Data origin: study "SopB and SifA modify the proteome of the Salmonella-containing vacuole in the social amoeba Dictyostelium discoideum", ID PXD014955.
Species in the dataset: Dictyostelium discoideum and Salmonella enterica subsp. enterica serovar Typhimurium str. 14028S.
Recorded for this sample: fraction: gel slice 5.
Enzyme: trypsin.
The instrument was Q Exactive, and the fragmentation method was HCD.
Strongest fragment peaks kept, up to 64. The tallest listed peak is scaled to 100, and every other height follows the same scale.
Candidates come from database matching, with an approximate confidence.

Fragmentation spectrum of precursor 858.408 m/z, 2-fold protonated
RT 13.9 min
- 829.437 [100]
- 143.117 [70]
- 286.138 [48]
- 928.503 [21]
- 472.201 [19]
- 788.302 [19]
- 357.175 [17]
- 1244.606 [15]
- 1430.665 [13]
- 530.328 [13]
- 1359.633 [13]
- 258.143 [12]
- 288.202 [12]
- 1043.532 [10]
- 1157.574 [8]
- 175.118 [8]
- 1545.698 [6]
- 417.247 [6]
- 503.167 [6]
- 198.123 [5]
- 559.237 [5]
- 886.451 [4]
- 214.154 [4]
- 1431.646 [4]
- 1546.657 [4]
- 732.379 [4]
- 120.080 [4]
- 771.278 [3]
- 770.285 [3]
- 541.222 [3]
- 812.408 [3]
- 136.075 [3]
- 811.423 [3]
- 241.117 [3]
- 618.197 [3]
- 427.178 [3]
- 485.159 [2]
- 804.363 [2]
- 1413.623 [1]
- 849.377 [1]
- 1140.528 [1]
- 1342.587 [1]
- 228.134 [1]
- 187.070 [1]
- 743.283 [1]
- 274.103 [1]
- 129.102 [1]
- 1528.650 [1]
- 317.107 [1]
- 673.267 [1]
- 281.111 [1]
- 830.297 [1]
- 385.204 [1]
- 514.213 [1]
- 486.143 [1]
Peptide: [Carbamidomethyl]-IDADSNDVPSDIEIR [strong]
Modifications: carbamidomethylation on the N-terminus
Formula: C70H114N20O30
Monoisotopic mass: 1714.8010 Da
Intensity explained: 87%
Cleavages seen: 13 of 14
Taxon: Dictyostelium discoideum
Observed mass: 1714.801 Da
Assignments:
175.12	y(1)
288.20	y(2)
417.25	y(3)
530.33	y(4)
732.38	y(6)
829.44	y(7)
928.50	y(8)
1043.53	y(9)
1157.57	y(10)
1244.61	y(11)
1359.63	y(12)
1430.67	y(13)
1545.70	y(14)
286.14	b(2)
357.18	b(3)
472.20	b(4)
559.24	b(5)
788.30	b(7)
811.42	y(7)-H2O
812.41	y(7)-NH3
541.22	b(5)-H2O
770.29	b(7)-H2O
771.28	b(7)-NH3
143.12	a(1)
258.14	a(2)
187.07	internal DA
274.10	internal ADS
317.11	internal DSN